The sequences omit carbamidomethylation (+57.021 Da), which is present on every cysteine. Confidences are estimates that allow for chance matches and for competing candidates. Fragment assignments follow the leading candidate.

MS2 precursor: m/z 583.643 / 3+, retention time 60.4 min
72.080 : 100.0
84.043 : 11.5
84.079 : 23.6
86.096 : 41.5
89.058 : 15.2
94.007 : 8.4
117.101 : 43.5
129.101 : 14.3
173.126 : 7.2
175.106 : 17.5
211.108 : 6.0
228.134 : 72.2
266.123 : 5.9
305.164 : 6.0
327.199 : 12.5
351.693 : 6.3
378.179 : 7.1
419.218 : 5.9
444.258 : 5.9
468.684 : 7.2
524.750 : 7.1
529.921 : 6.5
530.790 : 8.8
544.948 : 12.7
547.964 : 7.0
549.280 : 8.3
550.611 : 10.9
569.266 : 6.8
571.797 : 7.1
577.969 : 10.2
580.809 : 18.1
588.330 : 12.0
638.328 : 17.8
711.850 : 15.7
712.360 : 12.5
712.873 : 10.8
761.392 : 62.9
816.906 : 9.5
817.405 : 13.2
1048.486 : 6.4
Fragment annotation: 72.080: Imm-V, 84.043: Imm-Q-NH3, 84.079: Imm-K-NH3, 86.096: Imm-L/I, 129.101: y1-H2O, 211.108: b2-NH3, 228.134: b2, 327.199: b3, 524.750: b9^2+, 550.611: y15^3+, 571.797: y11-H2O^2+, 577.969: prec-NH3^3+, 580.809: y11^2+, 588.330: y6, 638.328: y12^2+, 711.850: y13^2+, 761.392: y14^2+, 816.906: y15-NH3^2+, 817.405: y15-NH3^2+ isotope, 1048.486: b9
Ranking:
* VQVFDTKDDLAADLAK | 90%
Mods: none | Monoisotopic mass: 1747.8992 Da | Cleavages seen: 7 of 15 | Observed mass: 1747.907 Da | Order not shown by the fragments: T6-D9, A11-K16

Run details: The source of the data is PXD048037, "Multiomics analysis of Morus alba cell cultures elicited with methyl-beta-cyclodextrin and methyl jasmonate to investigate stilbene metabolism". This sample is of Morus alba origin. Morus alba cell suspension cultures were elicited with methyl-beta-cyclodextrin plus methyl jasmonate to study stilbene biosynthesis. Elicited and control cultures were sampled over a time course, and label-free proteomics was run at 24, 48 and 72 hours alongside RNA-seq used to reannotate the genome. Conditions of this sample: material: suspension culture cells; extract: total protein, phenol extraction, tryptic digest; time: 48 h. Enzymatic digestion was performed using trypsin. Mass spectrometer: 6550 iFunnel Q-TOF LC/MS. Fragmentation method: CID.